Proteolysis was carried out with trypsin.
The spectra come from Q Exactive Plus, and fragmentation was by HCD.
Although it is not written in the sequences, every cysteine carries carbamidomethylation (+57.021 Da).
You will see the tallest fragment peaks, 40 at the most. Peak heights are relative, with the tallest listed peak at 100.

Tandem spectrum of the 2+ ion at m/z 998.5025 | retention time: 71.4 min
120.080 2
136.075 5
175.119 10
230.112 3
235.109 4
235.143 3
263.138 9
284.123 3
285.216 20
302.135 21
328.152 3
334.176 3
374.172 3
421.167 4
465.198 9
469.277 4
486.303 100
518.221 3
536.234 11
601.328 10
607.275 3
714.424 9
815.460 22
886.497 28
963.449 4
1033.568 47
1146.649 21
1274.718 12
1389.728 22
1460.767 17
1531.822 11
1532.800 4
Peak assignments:
- y1 +R, 175.119
- y4 +PTL, 486.303
- y5 +D, 601.328
- y6 +L, 714.424
- y7 +T, 815.460
- y8 +A, 886.497
- y9 +F, 1033.568
- y10 +L, 1146.649
- y11 +Q, 1274.718
- y12 +D, 1389.728
- y13 +A, 1460.767
- y14 +A, 1531.822
- b3 +SDV, 302.135
- b4 +Y, 465.198
- b5 +A, 536.234
- b6 +A, 607.275
- b9 +DQL, 963.449
- y4-NH3, 469.277
- b3-H2O, 284.123
- b5-H2O, 518.221
- internal-YA, 235.109
- internal-VY-CO, 235.143
- internal-VY, 263.138
- internal-VYA, 334.176
- Imm-F, 120.080
- Imm-Y, 136.075
Top candidate: SDVYAADQLFATLDPTLR (confidence 0.99)
PTMs: none
Formula: C89H138N22O30
Intensity explained: 91%
Bond coverage: 13 of 17
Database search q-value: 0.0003
Residues the ladder does not order: S1-V3, P15-L17